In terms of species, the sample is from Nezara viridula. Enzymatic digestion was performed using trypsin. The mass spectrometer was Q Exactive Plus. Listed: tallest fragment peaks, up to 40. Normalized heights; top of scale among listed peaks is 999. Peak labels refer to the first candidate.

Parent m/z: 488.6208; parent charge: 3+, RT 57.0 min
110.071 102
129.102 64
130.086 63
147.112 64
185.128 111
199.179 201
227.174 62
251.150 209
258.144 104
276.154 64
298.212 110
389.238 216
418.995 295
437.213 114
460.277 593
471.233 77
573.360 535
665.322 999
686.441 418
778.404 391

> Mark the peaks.
147.11 [y1 +K]; 276.15 [y2 +E]; 389.24 [y3 +L]; 460.28 [y4 +A]; 573.36 [y5 +L]; 686.44 [y6 +L]; 251.15 [b2 +LH]; 437.21 [b4 +DA]; 665.32 [b6 +LD]; 778.40 [b7 +I]; 129.10 [y1-H2O]; 130.09 [y1-NH3]; 258.14 [y2-H2O]; 185.13 [int(AL)]; 199.18 [int(IL-CO)]; 227.17 [int(IL)]; 298.21 [int(LLA)]; 110.07 [H immonium]

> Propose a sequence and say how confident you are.
1) LHDALDILLALEK (99%)

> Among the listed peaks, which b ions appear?
b2, b4, b6 and b7.

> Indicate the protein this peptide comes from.
PCI domain-containing protein (NEZAVI_LOCUS6832, A0A9P0MJS3), residues 39 to 51.